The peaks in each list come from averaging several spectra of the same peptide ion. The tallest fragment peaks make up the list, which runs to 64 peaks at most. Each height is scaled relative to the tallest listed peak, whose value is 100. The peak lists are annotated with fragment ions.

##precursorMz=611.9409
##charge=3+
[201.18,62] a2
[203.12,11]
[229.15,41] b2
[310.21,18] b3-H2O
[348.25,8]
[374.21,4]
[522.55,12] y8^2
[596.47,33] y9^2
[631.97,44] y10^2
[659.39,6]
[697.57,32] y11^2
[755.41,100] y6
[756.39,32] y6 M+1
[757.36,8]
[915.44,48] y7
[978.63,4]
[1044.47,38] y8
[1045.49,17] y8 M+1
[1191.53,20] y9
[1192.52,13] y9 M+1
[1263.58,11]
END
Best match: EVVLMAFEC(+57.02)PHC(+57.02)GER
Confidence: 99%
PTMs: carbamidomethylation on C9 and carbamidomethylation on C12
Chemical formula: C77H120N22O24S3
Intensity explained: 91%

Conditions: Sample organism: Zea mays. Fragment ions were generated by HCD. Fragments were measured at unit resolution, so match them within 0.5 m/z.